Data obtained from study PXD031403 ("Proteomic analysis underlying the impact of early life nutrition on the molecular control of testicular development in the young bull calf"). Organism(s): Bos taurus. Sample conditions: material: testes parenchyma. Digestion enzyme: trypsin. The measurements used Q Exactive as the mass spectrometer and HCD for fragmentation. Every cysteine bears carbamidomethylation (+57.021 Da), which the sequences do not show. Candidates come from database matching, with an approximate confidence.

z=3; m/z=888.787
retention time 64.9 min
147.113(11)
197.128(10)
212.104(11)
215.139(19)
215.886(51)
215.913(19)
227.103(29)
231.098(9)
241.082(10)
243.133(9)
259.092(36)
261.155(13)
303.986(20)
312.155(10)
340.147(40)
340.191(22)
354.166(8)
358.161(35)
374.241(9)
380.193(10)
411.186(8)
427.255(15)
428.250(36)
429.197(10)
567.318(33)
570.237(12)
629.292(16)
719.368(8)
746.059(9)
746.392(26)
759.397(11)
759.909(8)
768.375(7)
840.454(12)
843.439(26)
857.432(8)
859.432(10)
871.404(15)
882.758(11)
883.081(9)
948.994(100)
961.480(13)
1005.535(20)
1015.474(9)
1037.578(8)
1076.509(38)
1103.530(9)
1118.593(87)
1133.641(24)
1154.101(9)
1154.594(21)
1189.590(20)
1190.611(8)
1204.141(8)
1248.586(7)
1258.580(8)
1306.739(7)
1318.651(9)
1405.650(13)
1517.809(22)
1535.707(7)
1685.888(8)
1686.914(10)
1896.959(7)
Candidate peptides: {"EEVAPEIPNPAPDTAPPVPDRPVEK": 0.90}
Mods: none; Calculated mass: 2663.3443 Da; Matched intensity: 60%; Bonds covered: 11 of 24; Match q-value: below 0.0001; Protein's organism: Bos taurus; Stretches of unproven order: P5-E6, P8-N9, P12-A15, P16-V18, P19-E24
Annotated peaks:
147.113(11) y1
197.128(10) internal PV
212.104(11) internal PN
215.139(19) internal EI-CO
215.886(51) ?
215.913(19) ?
227.103(29) internal PE
231.098(9) a2
241.082(10) b2-H2O
243.133(9) internal EI
259.092(36) b2
261.155(13) ?
303.986(20) ?
312.155(10) internal VPD
340.147(40) b3-H2O
340.191(22) ?
354.166(8) ?
358.161(35) b3
374.241(9) ?
380.193(10) internal PNPA
411.186(8) b4-H2O
427.255(15) ?
428.250(36) ?
429.197(10) b4
567.318(33) y10²⁺
570.237(12) ?
629.292(16) ?
719.368(8) ?
746.059(9) ?
746.392(26) ?
759.397(11) y14²⁺
759.909(8) ?
768.375(7) b7
840.454(12) y7
843.439(26) y16²⁺
857.432(8) ?
859.432(10) ?
871.404(15) ?
882.758(11) ?
883.081(9) ?
948.994(100) y18²⁺
961.480(13) ?
1005.535(20) y19²⁺
1015.474(9) ?
1037.578(8) ?
1076.509(38) b10
1103.530(9) ?
1118.593(87) y21²⁺
1133.641(24) y10
1154.101(9) y22²⁺
1154.594(21) y22²⁺+i
1189.590(20) ?
1190.611(8) ?
1204.141(8) ?
1248.586(7) ?
1258.580(8) ?
1306.739(7) ?
1318.651(9) ?
1405.650(13) ?
1517.809(22) y14
1535.707(7) ?
1685.888(8) y16
1686.914(10) ?
1896.959(7) y18